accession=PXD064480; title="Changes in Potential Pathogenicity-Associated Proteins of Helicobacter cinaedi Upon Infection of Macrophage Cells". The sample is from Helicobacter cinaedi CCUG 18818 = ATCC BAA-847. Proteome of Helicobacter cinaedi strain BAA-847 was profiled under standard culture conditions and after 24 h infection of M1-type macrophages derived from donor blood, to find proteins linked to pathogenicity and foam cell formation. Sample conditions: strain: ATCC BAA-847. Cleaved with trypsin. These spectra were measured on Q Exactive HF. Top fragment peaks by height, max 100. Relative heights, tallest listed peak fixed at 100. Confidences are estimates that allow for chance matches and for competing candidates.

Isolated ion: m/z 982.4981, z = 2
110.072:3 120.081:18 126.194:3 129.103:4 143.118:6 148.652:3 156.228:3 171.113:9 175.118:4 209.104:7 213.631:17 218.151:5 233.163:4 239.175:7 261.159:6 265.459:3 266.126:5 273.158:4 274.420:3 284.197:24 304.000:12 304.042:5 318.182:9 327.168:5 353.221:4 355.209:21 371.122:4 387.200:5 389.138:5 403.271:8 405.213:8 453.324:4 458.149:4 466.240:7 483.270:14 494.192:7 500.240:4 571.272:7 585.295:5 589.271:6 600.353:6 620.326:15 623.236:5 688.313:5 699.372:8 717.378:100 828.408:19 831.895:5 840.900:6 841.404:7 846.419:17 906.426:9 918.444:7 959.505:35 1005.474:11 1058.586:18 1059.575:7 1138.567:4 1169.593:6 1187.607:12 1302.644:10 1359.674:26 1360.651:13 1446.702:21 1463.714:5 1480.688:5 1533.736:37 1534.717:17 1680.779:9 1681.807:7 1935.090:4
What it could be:
1. IGIFSSGDEVIEPHQHAK - confident
Mods: none
Monoisotopic mass: 1962.9799 Da
Bond coverage: 15 of 17
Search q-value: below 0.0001
Protein match: Molybdopterin molybdenumtransferase (moeA_2, A0AAI8MNR8)
Position in protein: 175-192
Species: Helicobacter cinaedi
Precursor neutral mass: 1962.982 Da
Order not shown by the fragments: I1-G2, A17-K18
Labelled peaks: 110.072 is immonium H; 120.081 is immonium F; 129.103 is y1-H2O+; 143.118 is a2+; 171.113 is b2+; 209.104 is int. HA; 218.151 is y2+; 233.163 is int. IF-CO; 261.159 is int. IF; 266.126 is int. HQ; 284.197 is b3+; 318.182 is int. GIF; 355.209 is y3+; 405.213 is int. GIFS; 466.240 is y4-NH3+; 483.270 is y4+; 500.240 is int. PHQH; 571.272 is int. PHQHA; 620.326 is y5+; 717.378 is y6+; 828.408 is y7-H2O+; 831.895 is y15-H2O++; 840.900 is y15++; 841.404 is y15++ M+1; 846.419 is y7+; 906.426 is b9+; 959.505 is y8+; 1005.474 is b10+; 1058.586 is y9+; 1169.593 is y10-H2O+; 1187.607 is y10+; 1302.644 is y11+; 1359.674 is y12+; 1446.702 is y13+; 1463.714 is b14-H2O+; 1533.736 is y14+; 1680.779 is y15+